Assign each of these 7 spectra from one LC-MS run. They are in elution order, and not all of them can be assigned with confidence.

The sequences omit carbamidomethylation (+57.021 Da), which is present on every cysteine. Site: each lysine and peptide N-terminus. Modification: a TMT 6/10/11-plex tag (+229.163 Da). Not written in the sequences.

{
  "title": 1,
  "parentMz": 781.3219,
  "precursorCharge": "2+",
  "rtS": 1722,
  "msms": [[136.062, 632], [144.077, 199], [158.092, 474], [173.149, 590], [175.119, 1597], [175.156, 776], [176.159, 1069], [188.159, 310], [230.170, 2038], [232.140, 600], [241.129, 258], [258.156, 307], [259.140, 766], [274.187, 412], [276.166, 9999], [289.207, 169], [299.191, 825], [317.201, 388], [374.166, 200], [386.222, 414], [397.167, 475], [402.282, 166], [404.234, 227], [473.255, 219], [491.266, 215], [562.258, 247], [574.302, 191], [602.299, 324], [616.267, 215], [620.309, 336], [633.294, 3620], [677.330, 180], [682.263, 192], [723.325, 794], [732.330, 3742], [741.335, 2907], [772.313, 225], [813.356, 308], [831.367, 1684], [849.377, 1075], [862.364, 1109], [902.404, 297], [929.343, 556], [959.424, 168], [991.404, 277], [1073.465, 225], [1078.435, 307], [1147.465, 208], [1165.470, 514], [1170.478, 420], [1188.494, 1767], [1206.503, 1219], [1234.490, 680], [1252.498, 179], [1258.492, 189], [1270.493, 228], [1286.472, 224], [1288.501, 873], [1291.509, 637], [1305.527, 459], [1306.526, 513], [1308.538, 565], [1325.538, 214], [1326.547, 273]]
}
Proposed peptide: S(ph)SSEGGDAGNDTR
Chance of being right: 0.95
Peak identities:
y(2)	276.166
p-H3PO4 2+	732.330
y(6)	633.294
cleaved tag	230.170
b(11)-H3PO4	1188.494
b(7)-H3PO4	831.367
y(1)	175.119
y(9)	862.364
y(2)-NH3	259.140
b(7)	929.343
y(12)	1165.470
b(1)	397.167
y(1)-NH3	158.092
b(2)-H3PO4	386.222
b(4)-H3PO4	602.299
y(11)	1078.435
y(2)-H2O	258.156
b(8)-H3PO4	902.404
y(10)	991.404
y(5)	562.258
p-H2O 2+	772.313
b(10)-H3PO4	1073.465
b(11)	1286.472
b(3)-H3PO4	473.255
y(6)-NH3	616.267
y(12)-H2O	1147.465
y(3)-NH3	374.166
b(4)-H2O	682.263
b(9)-H3PO4	959.424

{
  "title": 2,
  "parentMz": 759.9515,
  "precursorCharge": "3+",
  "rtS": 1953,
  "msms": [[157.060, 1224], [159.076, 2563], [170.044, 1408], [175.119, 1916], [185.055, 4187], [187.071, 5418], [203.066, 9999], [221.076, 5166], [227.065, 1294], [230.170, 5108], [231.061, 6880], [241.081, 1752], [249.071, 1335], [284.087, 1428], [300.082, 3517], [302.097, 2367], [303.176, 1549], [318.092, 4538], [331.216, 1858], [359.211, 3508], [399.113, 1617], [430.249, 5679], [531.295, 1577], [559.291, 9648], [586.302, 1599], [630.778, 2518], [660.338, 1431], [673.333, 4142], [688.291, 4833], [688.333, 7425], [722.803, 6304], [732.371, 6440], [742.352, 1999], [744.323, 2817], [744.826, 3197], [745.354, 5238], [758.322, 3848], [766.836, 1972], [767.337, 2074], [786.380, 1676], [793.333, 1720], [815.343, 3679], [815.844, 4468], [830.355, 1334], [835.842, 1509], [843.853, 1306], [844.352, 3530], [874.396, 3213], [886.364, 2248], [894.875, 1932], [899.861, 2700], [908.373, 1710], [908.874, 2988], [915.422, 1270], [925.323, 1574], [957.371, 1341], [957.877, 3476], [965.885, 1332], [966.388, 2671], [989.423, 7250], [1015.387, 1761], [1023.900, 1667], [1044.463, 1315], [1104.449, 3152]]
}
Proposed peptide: EAEEGEDDRDS(ph)TNGQDDS
Chance of being right: 0.90
Other contenders: EAEEGEDDRDST(ph)NGQDDS, probability 0.05
The fragments leave the site open.
Peak identities for the first candidate:
y(2)-H2O	203.066
b(3)	559.291
b(4)	688.333
b(7)	989.423
DD internal	231.061
b(11)-H3PO4 2+	722.803
b(2)	430.249
EG internal	187.071
b(5)	745.354
y(2)	221.076
cleaved tag	230.170
b(10) 2+	688.291
y(3)-H2O	318.092
b(1)	359.211
b(6)	874.396
b(8)	1104.449
EG-CO internal	159.076
b(9) 2+	630.778
GED internal	302.097
a(1)	331.216
a(3)	531.295
a(4)	660.338
GED-H2O internal	284.087
b(13)-H3PO4 2+	830.355

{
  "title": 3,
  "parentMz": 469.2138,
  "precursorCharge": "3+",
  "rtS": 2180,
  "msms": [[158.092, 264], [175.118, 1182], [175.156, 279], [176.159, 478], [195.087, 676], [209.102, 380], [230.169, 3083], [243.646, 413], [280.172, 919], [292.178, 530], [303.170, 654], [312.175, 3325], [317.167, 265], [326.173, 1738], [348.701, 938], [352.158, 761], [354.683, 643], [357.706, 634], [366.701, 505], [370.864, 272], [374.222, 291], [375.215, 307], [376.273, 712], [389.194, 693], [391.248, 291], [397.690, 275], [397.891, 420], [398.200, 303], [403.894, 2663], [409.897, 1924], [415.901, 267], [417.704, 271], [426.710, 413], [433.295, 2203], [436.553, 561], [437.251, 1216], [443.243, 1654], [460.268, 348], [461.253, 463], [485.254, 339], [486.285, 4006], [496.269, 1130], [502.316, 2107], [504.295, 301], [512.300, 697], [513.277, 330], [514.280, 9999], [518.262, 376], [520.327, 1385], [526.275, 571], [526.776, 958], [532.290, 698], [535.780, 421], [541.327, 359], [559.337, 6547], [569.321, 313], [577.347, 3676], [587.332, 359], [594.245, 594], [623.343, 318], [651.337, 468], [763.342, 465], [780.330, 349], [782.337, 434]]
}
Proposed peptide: SGS(ph)AHGS(ph)GK
Chance of being right: 0.75
Other contenders: S(ph)GSAHGS(ph)GK, probability 0.25
The fragments leave the site open.
Peak identities for the first candidate:
b(4)-H3PO4	514.280
y(4)-H3PO4	559.337
cleaved tag	230.169
y(2)	433.295
y(3)-H3PO4	502.316
b(5)-H3PO4 2+	326.173
b(3)-H3PO4	443.243
y(5)-H3PO4 2+	348.701
y(4)-H3PO4 2+	280.172
y(1)	376.273
HG internal	195.087
b(6)-H3PO4 2+	354.683
b(4)-H2O	594.245
p-H3PO4 3+	436.553
b(5)-H3PO4	651.337
AH internal	209.102
b(2)	374.222
y(5) 2+	397.690

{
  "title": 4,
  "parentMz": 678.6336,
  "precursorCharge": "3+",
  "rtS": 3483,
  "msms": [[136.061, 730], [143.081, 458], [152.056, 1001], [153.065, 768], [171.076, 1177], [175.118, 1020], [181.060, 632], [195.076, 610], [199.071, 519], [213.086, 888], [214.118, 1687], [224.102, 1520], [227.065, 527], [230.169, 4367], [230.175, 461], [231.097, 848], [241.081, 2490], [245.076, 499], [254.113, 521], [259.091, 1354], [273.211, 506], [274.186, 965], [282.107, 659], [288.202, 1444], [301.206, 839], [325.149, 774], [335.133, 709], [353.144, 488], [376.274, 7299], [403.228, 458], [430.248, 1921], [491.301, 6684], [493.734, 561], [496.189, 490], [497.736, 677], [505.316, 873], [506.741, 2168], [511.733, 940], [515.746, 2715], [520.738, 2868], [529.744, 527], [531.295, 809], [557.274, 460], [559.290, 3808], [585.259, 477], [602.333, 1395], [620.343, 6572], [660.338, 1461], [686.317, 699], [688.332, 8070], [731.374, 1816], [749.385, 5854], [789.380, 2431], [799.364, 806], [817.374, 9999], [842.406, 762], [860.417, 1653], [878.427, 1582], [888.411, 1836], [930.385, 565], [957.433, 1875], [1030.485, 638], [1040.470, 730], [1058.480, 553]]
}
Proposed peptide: AEEEEAS(ph)TEEEDK
Chance of being right: 0.90
Other contenders: AEEEEAST(ph)EEEDK, probability 0.05
The fragments leave the site open.
Peak identities for the first candidate:
b(5)	817.374
b(4)	688.332
y(1)	376.274
y(2)	491.301
y(3)	620.343
y(4)	749.385
cleaved tag	230.169
b(3)	559.290
EE-H2O internal	241.081
a(5)	789.380
b(2)	430.248
b(7)-H3PO4	957.433
b(6)	888.411
y(4)-H2O	731.374
y(5)-H2O	860.417
y(5)	878.427
a(4)	660.338
y(3)-H2O	602.333
EE internal	259.091
TE-H2O internal	213.086
TE internal	231.097
b(1)	301.206
a(3)	531.295
b(5)-H2O	799.364
b(8)-H3PO4	1058.480
ED-H2O internal	227.065
a(1)	273.211
ED internal	245.076

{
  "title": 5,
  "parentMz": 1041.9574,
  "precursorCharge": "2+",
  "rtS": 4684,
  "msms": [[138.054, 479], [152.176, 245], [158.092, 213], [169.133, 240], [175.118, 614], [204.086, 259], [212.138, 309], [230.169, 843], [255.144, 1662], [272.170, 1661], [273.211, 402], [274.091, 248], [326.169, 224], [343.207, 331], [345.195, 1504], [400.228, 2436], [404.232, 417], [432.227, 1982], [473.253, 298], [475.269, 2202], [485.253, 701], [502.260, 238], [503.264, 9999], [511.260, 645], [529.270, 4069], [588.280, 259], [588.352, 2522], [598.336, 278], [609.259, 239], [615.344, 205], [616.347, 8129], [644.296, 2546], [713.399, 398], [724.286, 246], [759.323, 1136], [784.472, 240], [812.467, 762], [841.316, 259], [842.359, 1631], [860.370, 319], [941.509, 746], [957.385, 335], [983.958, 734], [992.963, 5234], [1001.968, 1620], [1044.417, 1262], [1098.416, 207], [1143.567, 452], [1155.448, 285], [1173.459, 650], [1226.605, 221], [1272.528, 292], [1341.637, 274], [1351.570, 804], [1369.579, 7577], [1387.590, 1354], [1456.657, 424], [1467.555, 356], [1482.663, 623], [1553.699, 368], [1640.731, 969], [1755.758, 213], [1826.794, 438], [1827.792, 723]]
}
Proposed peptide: DSAIPVESDT(ph)DDEGAPR
Chance of being right: 0.95
Peak identities:
b(3)	503.264
b(4)	616.347
y(13)-H3PO4	1369.579
p-H3PO4 2+	992.963
y(5)	529.270
y(6)	644.296
a(4)	588.352
y(4)	400.228
a(3)	475.269
b(2)	432.227
y(2)-NH3	255.144
y(2)	272.170
y(8)-H3PO4	842.359
b(1)	345.195
y(10)-H3PO4	1044.417
y(7)	759.323
y(16)-H3PO4	1640.731
cleaved tag	230.169
b(6)	812.467
b(7)	941.509
b(3)-H2O	485.253
y(11)-H3PO4	1173.459
y(5)-H2O	511.260
y(14)-H3PO4	1482.663
y(1)	175.118
b(9)	1143.567
b(12)-H3PO4	1456.657
a(2)	404.232
b(5)	713.399
y(15)-H3PO4	1553.699
y(13)	1467.555
y(9)-H3PO4	957.385
y(3)	343.207
y(12)-H3PO4	1272.528
b(4)-H2O	598.336
b(11)-H3PO4	1341.637
a(6)	784.472
PVE internal	326.169
b(10)-H3PO4	1226.605
y(1)-NH3	158.092

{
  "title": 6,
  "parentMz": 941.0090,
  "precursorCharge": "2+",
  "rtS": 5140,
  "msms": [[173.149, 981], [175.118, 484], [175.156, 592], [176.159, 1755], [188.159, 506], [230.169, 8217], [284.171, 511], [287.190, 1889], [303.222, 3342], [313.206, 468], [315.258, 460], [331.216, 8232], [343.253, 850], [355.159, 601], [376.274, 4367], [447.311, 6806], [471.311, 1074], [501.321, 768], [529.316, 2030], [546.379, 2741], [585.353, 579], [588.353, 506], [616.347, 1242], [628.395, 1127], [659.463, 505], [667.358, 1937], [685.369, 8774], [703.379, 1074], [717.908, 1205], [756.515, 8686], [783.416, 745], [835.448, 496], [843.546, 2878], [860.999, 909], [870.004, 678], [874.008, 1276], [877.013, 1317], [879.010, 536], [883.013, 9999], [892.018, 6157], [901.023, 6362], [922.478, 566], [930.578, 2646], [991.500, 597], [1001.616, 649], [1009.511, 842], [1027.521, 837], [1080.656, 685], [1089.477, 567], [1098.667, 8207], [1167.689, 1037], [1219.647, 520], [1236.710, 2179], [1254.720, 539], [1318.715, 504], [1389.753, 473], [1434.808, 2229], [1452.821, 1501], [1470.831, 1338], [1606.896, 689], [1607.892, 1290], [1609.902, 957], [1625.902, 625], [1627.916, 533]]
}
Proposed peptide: TPTSS(ph)PASSPLVAK
Chance of being right: 0.99
Peak identities:
b(5)-H3PO4	685.369
y(5)	756.515
b(1)	331.216
cleaved tag	230.169
y(9)	1098.667
y(2)	447.311
p-H3PO4 2+	892.018
y(1)	376.274
a(1)	303.222
y(6)	843.546
y(3)	546.379
y(7)	930.578
b(3)	529.316
y(13)-H3PO4	1452.821
b(4)	616.347
y(10)-H3PO4	1167.689
b(9)-H3PO4	1027.521
y(9)-H2O	1080.656
y(8)	1001.616
y(11)-H3PO4	1254.720
a(4)	588.353
y(4)	659.463

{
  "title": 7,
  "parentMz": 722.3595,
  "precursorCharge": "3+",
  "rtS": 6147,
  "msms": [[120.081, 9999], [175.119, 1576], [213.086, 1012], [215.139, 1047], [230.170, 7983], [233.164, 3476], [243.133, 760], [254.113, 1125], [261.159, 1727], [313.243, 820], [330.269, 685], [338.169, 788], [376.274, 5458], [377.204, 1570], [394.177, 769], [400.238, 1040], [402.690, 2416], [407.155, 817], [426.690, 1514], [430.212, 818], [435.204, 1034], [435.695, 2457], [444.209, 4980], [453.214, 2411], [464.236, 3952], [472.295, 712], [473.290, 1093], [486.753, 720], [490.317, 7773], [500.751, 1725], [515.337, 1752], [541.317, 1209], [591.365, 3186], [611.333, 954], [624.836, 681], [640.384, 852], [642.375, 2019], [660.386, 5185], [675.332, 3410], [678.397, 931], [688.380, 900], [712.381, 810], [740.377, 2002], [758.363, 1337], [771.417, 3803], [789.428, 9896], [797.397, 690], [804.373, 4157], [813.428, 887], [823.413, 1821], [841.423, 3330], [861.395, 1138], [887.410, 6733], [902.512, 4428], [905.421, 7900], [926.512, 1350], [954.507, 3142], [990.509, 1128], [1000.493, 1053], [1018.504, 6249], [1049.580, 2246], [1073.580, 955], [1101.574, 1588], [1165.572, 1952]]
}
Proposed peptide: M(ox)SPNETLFLES(ph)TNK
Chance of being right: 0.95
Peak identities:
imm. F	120.081
y(5)-H3PO4	789.428
cleaved tag	230.170
b(6)	905.421
y(2)	490.317
y(5)	887.410
b(7)	1018.504
y(1)	376.274
y(4)-H3PO4	660.386
y(5) 2+	444.209
y(6)-H3PO4	902.512
b(5)	804.373
b(2)	464.236
LF-CO internal	233.164
b(4)	675.332
b(6)-CH4SO	841.423
y(3)	591.365
b(7)-CH4SO	954.507
y(5)-NH3 2+	435.695
y(7)-H3PO4	1049.580
b(5)-CH4SO	740.377
b(8)	1165.572
LF internal	261.159
y(6) 2+	500.751
b(8)-CH4SO	1101.574
b(1)	377.204
y(4)	758.363
a(7)	990.509
y(2)-NH3	473.290
y(6)	1000.493
TL internal	215.139
b(2)-CH4SO	400.238
y(5)-H2O 2+	435.204
b(4)-CH4SO	611.333
LE internal	243.133

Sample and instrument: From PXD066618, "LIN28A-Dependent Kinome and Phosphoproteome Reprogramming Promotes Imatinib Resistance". The material is from Homo sapiens. Digestion was done with trypsin. The instrument was Q Exactive Plus, and the fragmentation method was HCD.